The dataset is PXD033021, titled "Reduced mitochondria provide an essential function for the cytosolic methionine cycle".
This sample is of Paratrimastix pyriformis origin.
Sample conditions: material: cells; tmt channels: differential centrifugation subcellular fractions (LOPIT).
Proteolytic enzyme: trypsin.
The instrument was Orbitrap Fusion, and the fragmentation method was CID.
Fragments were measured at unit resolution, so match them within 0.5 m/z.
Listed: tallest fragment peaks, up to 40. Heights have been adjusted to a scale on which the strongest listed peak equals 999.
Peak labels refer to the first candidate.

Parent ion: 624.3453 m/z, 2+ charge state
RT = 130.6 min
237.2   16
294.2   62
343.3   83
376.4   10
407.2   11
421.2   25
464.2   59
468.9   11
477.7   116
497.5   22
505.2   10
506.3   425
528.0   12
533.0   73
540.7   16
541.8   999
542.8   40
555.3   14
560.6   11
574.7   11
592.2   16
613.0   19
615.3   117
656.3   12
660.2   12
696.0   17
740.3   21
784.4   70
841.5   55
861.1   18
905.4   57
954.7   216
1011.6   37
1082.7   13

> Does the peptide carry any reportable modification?
Yes. On the peptide: a TMT 6/10/11-plex tag on the N-terminus.

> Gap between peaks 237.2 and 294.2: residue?
Measured gap 57.0 versus residue mass 57.0: a match to glycine (G).

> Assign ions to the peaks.
237.2 y2; 294.2 y3; 407.2 y4; 464.2 y5; 905.4 y9; 343.3 b1; 784.4 b5; 841.5 b6; 954.7 b7; 1011.6 b8; 1082.7 b9; 615.3 prec-H2O²⁺

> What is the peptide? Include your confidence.
1) [TMT6plex]-IPDTQGIGAF (confidence 99%)

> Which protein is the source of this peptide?
Dipeptidyl-peptidase 4 (PAPYR_119, A0ABQ8UZB7), residues 656 to 665.